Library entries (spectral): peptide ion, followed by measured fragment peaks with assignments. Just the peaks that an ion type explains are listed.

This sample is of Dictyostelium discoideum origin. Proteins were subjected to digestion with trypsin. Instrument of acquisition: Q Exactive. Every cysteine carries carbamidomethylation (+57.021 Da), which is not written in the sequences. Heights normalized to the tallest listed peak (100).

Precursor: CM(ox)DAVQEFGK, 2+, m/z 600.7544
120.0806	40 (Imm-F)
129.1021	66 (y(1)-H2O)
130.0860	31 (y(1)-NH3)
133.0428	37 (a(1))
147.1124	34 (y(1))
186.1246	32 (y(2)-H2O)
204.1340	79 (y(2))
286.1391	38 (internal DAV)
351.2012	86 (y(3))
494.1361	32 (b(4))
591.2722	33 (y(5)-NH3)
608.3073	45 (y(5))
707.3682	46 (y(6))
778.4083	44 (y(7))
893.4354	100 (y(8))
Posterior probability: 0.99

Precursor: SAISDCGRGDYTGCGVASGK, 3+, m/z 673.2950
147.1127	9 (y(1))
159.0758	26 (b(2))
201.1226	8 (internal IS)
204.1338	18 (y(2))
272.1588	9 (b(3))
291.1666	31 (y(3))
316.1495	10 (internal ISD)
362.2032	33 (y(4))
518.2911	18 (y(6))
735.3433	25 (y(8))
772.8290	32 (y(15) 2+)
830.3481	25 (y(16) 2+)
836.3864	10 (y(9))
864.8552	11 (y(17)-H2O 2+)
865.3538	14 (y(17)-NH3 2+)
873.8593	100 (y(17) 2+)
930.4059	29 (y(18) 2+)
Posterior probability: 0.99

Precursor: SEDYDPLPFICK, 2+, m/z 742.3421
120.0805	14 (Imm-F)
136.0753	17 (Imm-Y)
189.0865	48 (a(2))
217.0817	51 (b(2))
245.0756	7 (internal ED)
245.1274	15 (internal PF)
251.1018	32 (internal DY-CO)
279.0967	16 (internal DY)
307.1432	32 (y(2))
314.0970	8 (b(3)-H2O)
332.1073	75 (b(3))
358.2128	8 (internal LPF)
394.1248	13 (internal DYD)
420.2264	20 (y(3))
495.1705	9 (b(4))
592.1909	8 (b(5)-H2O)
610.1953	7 (b(5))
664.3470	100 (y(5))
874.4825	83 (y(7))
989.5076	17 (y(8))
Posterior probability: 0.99